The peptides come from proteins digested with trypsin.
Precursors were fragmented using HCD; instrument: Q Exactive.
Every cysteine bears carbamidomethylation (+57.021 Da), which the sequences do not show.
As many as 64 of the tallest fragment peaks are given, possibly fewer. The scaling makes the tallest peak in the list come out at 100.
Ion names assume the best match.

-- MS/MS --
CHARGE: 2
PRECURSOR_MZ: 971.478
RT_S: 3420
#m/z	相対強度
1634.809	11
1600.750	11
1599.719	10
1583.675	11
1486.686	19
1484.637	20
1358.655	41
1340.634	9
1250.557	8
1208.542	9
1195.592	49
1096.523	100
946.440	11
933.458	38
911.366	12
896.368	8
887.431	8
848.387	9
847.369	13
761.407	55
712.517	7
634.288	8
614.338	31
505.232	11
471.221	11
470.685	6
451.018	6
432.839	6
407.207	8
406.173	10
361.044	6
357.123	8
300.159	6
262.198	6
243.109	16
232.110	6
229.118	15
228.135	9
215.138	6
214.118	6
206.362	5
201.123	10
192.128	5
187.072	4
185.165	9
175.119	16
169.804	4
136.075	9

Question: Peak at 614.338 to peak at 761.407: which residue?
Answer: Between the peaks lies a gap of 147.069, matching phenylalanine (F), for which the residue mass is 147.068.

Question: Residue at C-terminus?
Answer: The residue is arginine (R).

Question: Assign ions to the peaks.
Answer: imm(Y) at 136.075, y1 at 175.119, a2 at 201.123, internal IN at 228.135, b2 at 229.118, internal NQ at 243.109, internal NQY at 406.173, internal DINQ at 471.221, y5 at 614.338, y6 at 761.407, y8 at 933.458, y9 at 1096.523, y10 at 1195.592, y11-H2O at 1340.634, y11 at 1358.655, y13 at 1600.750

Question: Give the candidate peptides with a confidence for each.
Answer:
1) IDINQYVYGDFPGWVR - very high

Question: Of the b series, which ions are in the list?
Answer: b2.

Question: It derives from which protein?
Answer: Putative CRISPR-associated protein, Csm6 family (HMP0721_1306, E6MH22, Pseudoramibacter alactolyticus), residues 304 to 319.